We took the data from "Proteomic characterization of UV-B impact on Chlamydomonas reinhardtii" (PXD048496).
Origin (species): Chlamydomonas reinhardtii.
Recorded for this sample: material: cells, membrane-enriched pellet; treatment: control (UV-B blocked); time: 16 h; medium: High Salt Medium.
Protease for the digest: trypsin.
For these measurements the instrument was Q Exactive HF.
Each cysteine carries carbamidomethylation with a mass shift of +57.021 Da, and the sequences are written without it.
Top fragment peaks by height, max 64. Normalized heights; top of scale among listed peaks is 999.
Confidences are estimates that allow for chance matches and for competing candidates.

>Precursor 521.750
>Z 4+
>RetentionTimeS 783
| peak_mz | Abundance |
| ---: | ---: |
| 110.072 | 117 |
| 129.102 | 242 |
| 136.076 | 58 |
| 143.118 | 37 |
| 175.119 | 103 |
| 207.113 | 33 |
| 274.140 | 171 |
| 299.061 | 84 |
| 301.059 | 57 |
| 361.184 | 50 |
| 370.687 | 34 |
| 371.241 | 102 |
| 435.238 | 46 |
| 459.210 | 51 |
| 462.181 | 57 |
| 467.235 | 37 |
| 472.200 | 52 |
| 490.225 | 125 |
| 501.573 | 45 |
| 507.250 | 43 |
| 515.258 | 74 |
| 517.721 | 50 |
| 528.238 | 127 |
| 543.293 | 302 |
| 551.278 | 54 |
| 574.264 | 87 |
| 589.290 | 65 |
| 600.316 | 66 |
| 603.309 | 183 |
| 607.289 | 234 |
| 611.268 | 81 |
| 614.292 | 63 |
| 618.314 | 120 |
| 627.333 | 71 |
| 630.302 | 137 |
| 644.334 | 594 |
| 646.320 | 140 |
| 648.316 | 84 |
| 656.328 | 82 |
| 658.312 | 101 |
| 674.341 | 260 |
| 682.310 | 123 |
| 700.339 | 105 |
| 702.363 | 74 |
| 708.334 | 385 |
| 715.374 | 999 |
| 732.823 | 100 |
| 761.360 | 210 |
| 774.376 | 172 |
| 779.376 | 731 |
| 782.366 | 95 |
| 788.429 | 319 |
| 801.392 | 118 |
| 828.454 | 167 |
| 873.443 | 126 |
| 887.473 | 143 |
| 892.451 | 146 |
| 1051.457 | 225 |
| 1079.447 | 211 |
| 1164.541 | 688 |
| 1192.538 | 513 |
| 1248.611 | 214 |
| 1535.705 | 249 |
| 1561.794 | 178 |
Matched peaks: 175.119 -> y1 +R | 435.238 -> y3 +M(ox)L | 607.289 -> y5 +GD | 708.334 -> y6 +T | 779.376 -> y7 +A | 892.451 -> y8 +L | 515.258 -> y9++ +H | 782.366 -> b6 | 528.238 -> b8++ +LC | 1192.538 -> b9 +H | 371.241 -> y3-CH4SO | 644.334 -> y6-CH4SO | 715.374 -> y7-CH4SO | 761.360 -> y7-H2O | 828.454 -> y8-CH4SO | 1164.541 -> a9 | 110.072 -> H immonium
Shortlist: {"IKNEHCLCHLATGDM(ox)LR": "99%"}
Modified residues: oxidation on M15
Chemical formula: C85H142N28O27S3
Bonds covered: 8 of 16
Stretches of unproven order: I1-C6, L7-C8, G13-D14, M15-L16